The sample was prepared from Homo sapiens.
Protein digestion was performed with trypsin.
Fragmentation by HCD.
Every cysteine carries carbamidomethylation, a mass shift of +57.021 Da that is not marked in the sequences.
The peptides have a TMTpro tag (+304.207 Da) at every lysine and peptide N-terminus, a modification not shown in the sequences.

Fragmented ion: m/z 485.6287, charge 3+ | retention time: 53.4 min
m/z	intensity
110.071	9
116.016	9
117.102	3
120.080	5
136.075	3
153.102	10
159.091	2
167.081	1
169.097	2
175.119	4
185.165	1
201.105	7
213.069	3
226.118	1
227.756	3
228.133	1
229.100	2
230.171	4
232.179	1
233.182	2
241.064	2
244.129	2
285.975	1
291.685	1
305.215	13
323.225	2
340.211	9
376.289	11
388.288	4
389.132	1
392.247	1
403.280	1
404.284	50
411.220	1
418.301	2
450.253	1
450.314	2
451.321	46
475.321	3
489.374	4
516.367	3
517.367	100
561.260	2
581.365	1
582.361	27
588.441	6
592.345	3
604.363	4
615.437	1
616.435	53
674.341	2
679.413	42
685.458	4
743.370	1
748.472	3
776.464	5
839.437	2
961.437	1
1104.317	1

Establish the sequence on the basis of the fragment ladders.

The precursor appears at m/z 485.6287 with charge 3+; its neutral mass is 1453.864 Da.

Reading the y ions from the C-terminus, with water plus a proton (19.018) as the start:
y1 451.321: +432.303 = K(+304.21)
y2 582.361: +131.040 = M
y3 679.413: +97.052 = P
y4 839.437: +160.024 = C(+57.02)
The last y ion falls 615.43 short of MH+, which corresponds to a gap, not read here

From the N-terminus, the b series, with one proton (1.007) as its origin:
b1 404.284: +403.277 = V with the terminal +304.21
b2 517.367: +113.083 = L/I
b3 616.435: +99.068 = V
b4 776.464: +160.029 = C(+57.02)
Last b ion to MH+ minus water: 660.40 = a gap, not read here

The matched peptide reads VLVCPMK and has a calculated mass of 1453.865 Da. The mass differences alone cannot distinguish L from I.

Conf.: 98%
Peak labels: 451.321 y1, 582.361 y2, 291.685 y2^2, 679.413 y3, 340.211 y3^2, 839.437 y4, 404.284 b1, 517.367 b2, 616.435 b3, 776.464 b4, 376.289 a1, 489.374 a2, 588.441 a3, 748.472 a4, 201.105 int(PM-28), 229.100 int(PM), 389.132 int(CPM), 305.215 tag ion